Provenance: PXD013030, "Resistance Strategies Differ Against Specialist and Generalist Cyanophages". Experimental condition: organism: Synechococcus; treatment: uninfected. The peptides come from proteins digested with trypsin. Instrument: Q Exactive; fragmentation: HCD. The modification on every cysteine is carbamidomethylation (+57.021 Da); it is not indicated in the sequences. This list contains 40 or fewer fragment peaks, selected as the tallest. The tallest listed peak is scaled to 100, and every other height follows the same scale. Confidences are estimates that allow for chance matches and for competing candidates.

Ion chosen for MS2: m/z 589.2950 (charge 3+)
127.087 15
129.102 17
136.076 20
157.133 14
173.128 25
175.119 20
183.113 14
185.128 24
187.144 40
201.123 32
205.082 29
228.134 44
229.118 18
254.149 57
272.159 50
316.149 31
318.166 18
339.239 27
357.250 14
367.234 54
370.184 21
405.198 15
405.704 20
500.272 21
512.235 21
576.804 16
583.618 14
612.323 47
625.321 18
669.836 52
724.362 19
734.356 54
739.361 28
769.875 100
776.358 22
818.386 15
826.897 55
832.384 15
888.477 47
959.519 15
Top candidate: INAEDATHNFRPAPGR (probable, 90%)
Modified residues: none | Molecular formula: C75H116N26O24 | Calculated mass: 1764.8656 Da | Error: -1.4 ppm | Intensity explained: 35% | Backbone bonds with an ion: 7 of 15 | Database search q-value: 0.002 | Observed mass: 1764.863 Da | Residues the ladder does not order: T7-G15
Ion assignments: y_14++ (769.875), y_15++ (826.897), y_13++ (734.356), y_12++ (669.836), y_11++ (612.323), b_2 (228.134), y_1 (175.119), y_10++ (576.804), y_15-NH3++ (818.386), precursor-NH3+++ (583.618)